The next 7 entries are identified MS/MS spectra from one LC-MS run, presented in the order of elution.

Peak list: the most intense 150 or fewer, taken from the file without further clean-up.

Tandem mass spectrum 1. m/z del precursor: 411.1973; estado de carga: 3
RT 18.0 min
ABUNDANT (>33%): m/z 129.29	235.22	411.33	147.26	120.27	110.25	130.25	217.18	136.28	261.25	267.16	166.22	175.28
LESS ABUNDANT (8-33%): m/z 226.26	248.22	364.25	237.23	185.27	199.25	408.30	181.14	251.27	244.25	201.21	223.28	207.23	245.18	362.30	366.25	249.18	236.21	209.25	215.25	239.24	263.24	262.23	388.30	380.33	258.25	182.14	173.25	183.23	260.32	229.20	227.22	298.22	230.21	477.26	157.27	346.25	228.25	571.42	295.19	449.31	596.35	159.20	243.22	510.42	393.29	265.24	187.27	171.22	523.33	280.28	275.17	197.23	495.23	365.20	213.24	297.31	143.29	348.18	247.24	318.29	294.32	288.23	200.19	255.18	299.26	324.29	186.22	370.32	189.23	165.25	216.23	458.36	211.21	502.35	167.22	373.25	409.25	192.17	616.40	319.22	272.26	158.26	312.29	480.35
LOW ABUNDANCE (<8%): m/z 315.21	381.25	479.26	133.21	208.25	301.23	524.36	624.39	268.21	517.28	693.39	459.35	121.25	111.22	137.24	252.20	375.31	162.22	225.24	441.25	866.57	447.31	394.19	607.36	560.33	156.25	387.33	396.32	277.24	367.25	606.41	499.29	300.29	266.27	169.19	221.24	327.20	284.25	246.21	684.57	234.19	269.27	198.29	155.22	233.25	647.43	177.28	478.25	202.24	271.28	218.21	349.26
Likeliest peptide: MPHELTDFNK
Chance of being right: 99%
Theoretical neutral mass: 1230.5703 Da; Protein match: 3-hydroxyacyl-CoA dehydrogenase type-2 (725274, A0A7M7G1R7)
Peak labels: y1-H2O 129.29, y1 147.26, immonium F 120.27, immonium H 110.25, y2 261.25, y3 408.30, a2 201.21, b3 366.25, b2 229.20, y4 523.33, b4 495.23, y8++ 502.35, y3 13C 409.25, y5 624.39, y7 866.57

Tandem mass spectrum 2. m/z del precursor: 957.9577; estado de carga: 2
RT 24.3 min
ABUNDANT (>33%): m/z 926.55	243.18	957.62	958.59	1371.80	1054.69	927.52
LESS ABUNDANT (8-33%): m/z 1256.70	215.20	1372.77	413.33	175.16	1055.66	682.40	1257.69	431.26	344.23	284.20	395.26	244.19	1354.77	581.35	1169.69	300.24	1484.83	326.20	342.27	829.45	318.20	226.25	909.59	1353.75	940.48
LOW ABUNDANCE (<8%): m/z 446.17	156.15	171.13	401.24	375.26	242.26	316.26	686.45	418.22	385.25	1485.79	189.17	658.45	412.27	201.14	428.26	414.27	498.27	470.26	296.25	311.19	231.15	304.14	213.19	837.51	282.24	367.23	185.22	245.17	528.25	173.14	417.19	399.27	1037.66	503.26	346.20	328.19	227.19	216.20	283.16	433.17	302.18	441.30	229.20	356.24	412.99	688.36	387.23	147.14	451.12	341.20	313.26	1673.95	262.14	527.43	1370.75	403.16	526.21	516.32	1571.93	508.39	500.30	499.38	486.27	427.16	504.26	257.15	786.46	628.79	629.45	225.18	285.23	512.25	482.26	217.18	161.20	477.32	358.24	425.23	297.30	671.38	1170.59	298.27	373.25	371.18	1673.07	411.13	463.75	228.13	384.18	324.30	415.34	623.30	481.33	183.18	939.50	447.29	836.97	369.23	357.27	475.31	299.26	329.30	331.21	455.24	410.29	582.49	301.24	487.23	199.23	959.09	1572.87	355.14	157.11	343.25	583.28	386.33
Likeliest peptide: IETSLN(deam)SDKPFTYNER
Chance of being right: 90%
Theoretical neutral mass: 1913.9007 Da; Protein match: Hexamerin 70a (Hex70a, A0A8U0WQF3)
Peak labels: y7 926.55, b2 243.18, y11 1371.80, y8 1054.69, y7 13C 927.52, y10 1256.70, a2 215.20, y11 13C 1372.77, b4-H2O 413.33, y1 175.16, y8 13C 1055.66, y5 682.40, y10 13C 1257.69, b4 431.26, b3 344.23, y11-NH3 1354.77, y4 581.35, y9 1169.69, y12 1484.83, b3-H2O 326.20, y6 829.45, y7-NH3 909.59, y11-H2O 1353.75, y3-NH3 401.24, a3 316.26, y3 418.22, y12 13C 1485.79, b4-H2O 13C 414.27, a5 516.32, b2-H2O 225.18, y9 13C 1170.59, y4 13C 582.49

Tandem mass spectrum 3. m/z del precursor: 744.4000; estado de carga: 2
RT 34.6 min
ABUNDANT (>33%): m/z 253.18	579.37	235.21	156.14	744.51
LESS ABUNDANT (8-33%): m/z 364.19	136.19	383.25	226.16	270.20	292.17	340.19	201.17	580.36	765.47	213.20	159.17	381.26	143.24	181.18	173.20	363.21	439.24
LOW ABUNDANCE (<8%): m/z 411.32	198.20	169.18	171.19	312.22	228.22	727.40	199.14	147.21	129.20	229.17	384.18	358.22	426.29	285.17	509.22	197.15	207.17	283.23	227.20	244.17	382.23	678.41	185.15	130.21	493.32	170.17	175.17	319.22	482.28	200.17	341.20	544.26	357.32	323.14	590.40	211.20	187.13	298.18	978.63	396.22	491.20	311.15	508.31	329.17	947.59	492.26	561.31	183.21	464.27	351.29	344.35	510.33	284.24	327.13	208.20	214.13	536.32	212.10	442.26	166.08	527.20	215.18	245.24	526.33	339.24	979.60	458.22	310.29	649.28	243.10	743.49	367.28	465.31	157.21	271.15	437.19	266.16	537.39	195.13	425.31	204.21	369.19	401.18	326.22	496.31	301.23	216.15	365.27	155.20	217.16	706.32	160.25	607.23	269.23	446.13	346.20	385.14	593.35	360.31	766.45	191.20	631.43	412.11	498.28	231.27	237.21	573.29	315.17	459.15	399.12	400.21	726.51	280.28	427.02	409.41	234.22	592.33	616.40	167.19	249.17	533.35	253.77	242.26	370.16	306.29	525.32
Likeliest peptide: GLNPQNVSVPVIGGH
Chance of being right: 99%
Theoretical neutral mass: 1486.7892 Da; Protein match: Malate dehydrogenase (408950, A0A7M7R6T1)
Peak labels: y3-NH3 253.18, y6 579.37, y1 156.14, b4-H2O 364.19, y4 383.25, y3 270.20, y7++ 340.19, y6 13C 580.36, y8 765.47, y2 213.20, a2 143.24, b2 171.19, y4 13C 384.18, b3 285.17, y7 678.41, b5-NH3 493.32, y8 13C 766.45

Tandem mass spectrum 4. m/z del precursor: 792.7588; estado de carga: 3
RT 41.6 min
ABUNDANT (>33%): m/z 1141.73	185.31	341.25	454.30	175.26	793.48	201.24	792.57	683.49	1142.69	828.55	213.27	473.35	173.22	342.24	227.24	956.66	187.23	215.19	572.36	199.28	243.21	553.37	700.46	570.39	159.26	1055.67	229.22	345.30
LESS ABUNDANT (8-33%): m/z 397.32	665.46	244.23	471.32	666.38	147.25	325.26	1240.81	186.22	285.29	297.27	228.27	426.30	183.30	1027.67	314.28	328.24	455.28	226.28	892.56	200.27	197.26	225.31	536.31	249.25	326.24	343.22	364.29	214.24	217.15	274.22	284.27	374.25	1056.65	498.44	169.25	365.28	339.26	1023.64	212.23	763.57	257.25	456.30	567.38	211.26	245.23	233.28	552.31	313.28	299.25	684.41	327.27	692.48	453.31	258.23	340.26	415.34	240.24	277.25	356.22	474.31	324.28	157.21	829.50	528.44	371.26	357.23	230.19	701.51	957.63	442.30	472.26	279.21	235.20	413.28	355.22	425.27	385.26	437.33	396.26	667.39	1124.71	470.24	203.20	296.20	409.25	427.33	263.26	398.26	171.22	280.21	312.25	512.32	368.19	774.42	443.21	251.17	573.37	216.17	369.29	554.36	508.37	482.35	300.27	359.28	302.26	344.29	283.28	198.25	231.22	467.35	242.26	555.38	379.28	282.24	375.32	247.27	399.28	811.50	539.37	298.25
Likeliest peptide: QNVEVLPENLVNAQQQVQAVR
Chance of being right: 99%
Theoretical neutral mass: 2375.2557 Da; Protein match: Hexamerin 110 (Hex110, A0A7M6UMR7)
Peak labels: y10 1141.73, b4-NH3 454.30, y1 175.26, b6 683.49, y10 13C 1142.69, y7 828.55, y4 473.35, y3++ 173.22, y8 956.66, a2 215.19, y5 572.36, b2 243.21, b5-NH3 553.37, y6 700.46, b5 570.39, y3 345.30, b6-H2O 665.46, b4 471.32, b3-NH3 325.26, y11 1240.81, y9 1027.67, a3 314.28, y3-NH3 328.24, b4-NH3 13C 455.28, b8-NH3 892.56, y2 274.22, b9 1023.64, y2-NH3 257.25, b6 13C 684.41, b4-H2O 453.31, y4 13C 474.31, b3-H2O 324.28, y1-H2O 157.21, y7 13C 829.50, y6 13C 701.51, y8 13C 957.63, y20++ or y10-NH3 1124.71, y5 13C 573.37, b5-NH3 13C 554.36, y7-NH3 811.50

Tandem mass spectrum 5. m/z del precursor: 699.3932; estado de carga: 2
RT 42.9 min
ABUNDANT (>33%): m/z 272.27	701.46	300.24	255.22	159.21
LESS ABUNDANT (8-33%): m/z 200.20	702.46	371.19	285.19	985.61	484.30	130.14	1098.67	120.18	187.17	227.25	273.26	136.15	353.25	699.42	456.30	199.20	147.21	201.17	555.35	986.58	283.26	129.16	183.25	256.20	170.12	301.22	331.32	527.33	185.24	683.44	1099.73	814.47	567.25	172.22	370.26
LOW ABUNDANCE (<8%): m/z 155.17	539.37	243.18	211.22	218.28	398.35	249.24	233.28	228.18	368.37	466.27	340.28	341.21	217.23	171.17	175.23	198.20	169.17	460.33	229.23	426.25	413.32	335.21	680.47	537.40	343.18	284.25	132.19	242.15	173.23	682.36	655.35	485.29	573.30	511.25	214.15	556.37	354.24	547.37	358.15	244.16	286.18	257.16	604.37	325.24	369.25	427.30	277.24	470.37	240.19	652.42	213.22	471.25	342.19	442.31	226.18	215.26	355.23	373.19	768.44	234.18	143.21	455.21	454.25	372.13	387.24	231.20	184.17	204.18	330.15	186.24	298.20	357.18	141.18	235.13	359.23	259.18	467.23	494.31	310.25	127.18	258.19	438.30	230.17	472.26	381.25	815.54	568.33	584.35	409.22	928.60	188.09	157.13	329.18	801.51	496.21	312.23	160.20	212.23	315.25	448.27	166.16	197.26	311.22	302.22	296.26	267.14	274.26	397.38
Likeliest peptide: WLIGNIPGSEIAK
Chance of being right: 99%
Theoretical neutral mass: 1396.7715 Da; Protein match: Protein D2 isoform X1 (408516, A0A7M7IWK8)
Peak labels: a2 272.27, y7 701.46, b2 300.24, y2-H2O 200.20, y7 13C 702.46, y10 985.61, y1-NH3 130.14, y11 1098.67, y1 147.21, y10 13C 986.58, y1-H2O 129.16, y3 331.32, y7-H2O 683.44, y11 13C 1099.73, y8 814.47, y2 218.28, y4 460.33, b3 413.32, b6-NH3 680.47, y5 547.37, y6 604.37, b4 470.37, y8 13C 815.54, b5 584.35, y9 928.60

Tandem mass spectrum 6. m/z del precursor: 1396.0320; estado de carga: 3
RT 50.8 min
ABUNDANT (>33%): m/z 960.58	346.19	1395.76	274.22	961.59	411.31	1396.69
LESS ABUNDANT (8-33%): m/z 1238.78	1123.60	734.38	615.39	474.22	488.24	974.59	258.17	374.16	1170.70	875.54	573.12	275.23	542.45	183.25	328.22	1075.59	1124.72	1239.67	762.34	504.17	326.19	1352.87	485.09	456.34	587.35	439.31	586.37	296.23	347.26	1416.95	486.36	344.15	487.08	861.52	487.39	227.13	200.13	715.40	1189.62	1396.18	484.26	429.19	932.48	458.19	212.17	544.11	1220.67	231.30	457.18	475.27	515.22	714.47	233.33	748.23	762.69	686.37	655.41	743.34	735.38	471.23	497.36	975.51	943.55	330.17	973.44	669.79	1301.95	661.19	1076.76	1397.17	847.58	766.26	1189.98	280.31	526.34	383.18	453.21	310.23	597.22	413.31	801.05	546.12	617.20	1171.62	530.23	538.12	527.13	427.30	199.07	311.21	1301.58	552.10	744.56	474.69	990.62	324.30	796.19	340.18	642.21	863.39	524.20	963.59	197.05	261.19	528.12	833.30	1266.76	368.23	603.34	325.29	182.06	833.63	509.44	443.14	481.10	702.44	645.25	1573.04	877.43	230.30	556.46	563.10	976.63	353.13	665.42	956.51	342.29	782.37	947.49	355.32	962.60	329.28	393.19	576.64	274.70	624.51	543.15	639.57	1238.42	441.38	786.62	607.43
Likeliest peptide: LFKDEELVTLIDPILSLDDTNNDGYIDYPEFIQAQK with an M+1 precursor
Chance of being right: 85%
Other candidates: none of these [15%]
Theoretical neutral mass: 4184.0729 Da; Protein match: Multiple coagulation factor deficiency protein 2 homolog (409790, A0A7M7GVH6)
Peak labels: y8 960.58, y3 346.19, y8 13C 961.59, y10 1238.78, y9 1123.60, y6 or a6 734.38, b5-H2O 615.39, y4 474.22, b8 974.59, y2-NH3 258.17, b10-H2O 1170.70, b7 875.54, y2 275.23, y3-H2O 328.22, b9 1075.59, y9 13C 1124.72, y10 13C 1239.67, b6 762.34, y5 587.35, b4-H2O 486.36, y10-H2O 1220.67, b8 13C 975.51, y8-NH3 943.55, b9 13C 1076.76, b2 261.19, b8-H2O 956.51

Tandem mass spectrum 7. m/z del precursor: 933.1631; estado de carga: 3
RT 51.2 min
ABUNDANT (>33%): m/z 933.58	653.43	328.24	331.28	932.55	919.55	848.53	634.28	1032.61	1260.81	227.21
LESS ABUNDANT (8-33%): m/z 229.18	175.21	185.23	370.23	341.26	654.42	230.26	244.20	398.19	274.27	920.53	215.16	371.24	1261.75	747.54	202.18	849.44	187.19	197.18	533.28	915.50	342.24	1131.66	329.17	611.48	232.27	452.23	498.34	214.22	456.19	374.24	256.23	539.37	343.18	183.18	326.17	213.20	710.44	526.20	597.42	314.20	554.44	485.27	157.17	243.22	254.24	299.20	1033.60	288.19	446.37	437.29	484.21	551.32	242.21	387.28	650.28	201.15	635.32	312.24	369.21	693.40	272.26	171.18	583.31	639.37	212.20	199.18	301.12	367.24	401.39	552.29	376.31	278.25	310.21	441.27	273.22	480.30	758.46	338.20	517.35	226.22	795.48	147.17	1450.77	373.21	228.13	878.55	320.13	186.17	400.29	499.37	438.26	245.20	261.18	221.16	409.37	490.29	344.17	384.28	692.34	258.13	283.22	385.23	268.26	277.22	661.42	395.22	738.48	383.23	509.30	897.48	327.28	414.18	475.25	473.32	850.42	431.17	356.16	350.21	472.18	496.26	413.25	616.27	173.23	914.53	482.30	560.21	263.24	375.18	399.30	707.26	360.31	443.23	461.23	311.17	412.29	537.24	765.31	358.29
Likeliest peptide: SNPENNVGLITLANVEVLATLTSDVGR with an M+1 precursor
Chance of being right: 95%
Theoretical neutral mass: 2795.4665 Da; Protein match: 26S proteasome non-ATPase regulatory subunit 4 (409609, A0A7M7R3T3)
Peak labels: b13-H2O++ 653.43, y3 331.28, y9 919.55, y8 848.53, y6 634.28, y10 1032.61, y12 1260.81, y1 175.21, y9 13C 920.53, y12 13C 1261.75, y7 747.54, b2 202.18, y8 13C 849.44, y5 533.28, y11 1131.66, y2 232.27, y2-H2O 214.22, y3-NH3 314.20, y1-H2O 157.17, b3 299.20, y10 13C 1033.60, y4 446.37, y6 13C 635.32, a4 400.29

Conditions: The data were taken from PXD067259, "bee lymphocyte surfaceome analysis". The sample material stems from Apis mellifera. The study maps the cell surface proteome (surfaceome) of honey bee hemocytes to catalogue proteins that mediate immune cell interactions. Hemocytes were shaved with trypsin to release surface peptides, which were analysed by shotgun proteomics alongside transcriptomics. Conditions of this sample: material: hemocytes; extract: cell-surface tryptic shaving peptides. The sample was digested using trypsin. Tandem mass spectra were obtained on Orbitrap Exploris 240 by means of HCD fragmentation. Expect fragment mass errors of up to 0.5 m/z.